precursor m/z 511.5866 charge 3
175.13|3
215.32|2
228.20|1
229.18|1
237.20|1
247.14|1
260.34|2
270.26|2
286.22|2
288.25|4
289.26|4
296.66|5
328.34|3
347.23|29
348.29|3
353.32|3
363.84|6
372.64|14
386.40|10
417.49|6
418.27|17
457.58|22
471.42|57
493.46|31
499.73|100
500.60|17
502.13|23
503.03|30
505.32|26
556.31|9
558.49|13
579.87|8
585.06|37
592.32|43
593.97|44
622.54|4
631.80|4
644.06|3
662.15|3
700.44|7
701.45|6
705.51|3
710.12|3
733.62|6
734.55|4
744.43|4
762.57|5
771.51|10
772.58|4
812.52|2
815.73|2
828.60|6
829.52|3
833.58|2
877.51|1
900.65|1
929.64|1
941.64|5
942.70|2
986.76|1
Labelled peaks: 705.51 is y5 | 353.32 is y5^2+ | 762.57 is y6 +G | 471.42 is b4 | 558.49 is b5 +S | 771.51 is b7 +NV | 386.40 is b7^2+ | 828.60 is b8 +G | 417.49 is y3-H2O | 418.27 is y3-NH3 | 772.58 is b7 M+1 | 829.52 is b8 M+1
Best candidate: (ac)-AIDESNVGNRM(ox)LR, uncertain, 50%; else another sequence or form, uncertain, 50%
Neutral mass: 1531.738 Da

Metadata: Species sampled: Arabidopsis thaliana. Digestion was done with trypsin. Note that the instrument was LTQ Orbitrap Velos. The fragment scans are low resolution (about ±0.5 m/z).